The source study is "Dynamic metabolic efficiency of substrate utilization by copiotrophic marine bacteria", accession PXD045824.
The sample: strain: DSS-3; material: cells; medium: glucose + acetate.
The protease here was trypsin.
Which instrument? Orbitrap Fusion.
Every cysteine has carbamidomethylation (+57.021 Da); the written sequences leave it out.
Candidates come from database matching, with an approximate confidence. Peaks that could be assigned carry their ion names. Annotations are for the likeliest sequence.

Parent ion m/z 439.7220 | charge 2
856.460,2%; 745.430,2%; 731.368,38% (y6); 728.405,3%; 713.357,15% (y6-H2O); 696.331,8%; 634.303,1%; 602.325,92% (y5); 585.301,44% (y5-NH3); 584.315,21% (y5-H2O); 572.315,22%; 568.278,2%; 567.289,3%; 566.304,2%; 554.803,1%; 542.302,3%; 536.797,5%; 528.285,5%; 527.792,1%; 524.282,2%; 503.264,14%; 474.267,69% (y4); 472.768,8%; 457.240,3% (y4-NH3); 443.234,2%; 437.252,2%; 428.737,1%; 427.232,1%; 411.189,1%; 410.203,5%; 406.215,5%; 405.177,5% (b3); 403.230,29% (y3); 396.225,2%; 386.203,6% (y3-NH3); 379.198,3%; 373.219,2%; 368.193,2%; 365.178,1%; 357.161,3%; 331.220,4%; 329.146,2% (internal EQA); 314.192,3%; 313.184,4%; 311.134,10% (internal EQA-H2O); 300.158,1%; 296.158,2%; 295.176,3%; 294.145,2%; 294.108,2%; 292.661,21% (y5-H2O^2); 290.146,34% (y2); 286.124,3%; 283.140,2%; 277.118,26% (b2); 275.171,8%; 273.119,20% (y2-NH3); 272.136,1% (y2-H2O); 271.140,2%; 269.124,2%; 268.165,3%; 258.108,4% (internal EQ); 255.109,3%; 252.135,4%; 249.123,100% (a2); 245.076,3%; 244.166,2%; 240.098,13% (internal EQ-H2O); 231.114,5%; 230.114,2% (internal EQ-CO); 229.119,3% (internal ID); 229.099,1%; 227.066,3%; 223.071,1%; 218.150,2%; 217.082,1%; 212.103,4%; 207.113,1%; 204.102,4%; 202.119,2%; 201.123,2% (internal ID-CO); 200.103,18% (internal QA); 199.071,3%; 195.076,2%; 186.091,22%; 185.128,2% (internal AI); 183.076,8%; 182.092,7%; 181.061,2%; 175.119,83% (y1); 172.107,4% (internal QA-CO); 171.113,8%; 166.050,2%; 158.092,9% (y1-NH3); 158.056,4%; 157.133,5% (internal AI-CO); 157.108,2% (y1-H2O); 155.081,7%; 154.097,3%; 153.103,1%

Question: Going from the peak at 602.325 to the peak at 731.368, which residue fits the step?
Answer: The gap comes to 129.043. The residue that fits is glutamate (E), residue mass 129.043.

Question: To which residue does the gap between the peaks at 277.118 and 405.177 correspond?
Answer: Gap: 128.059 | Match: glutamine (Q) | Residue mass: 128.059

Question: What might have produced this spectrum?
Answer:
1. FEQAIDR [high, 99%]

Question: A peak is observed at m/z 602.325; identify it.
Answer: m/z 602.325 is y5: the last 5 residues (QAIDR), charge 1+.

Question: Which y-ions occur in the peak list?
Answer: y1, y2, y3, y4, y5 and y6.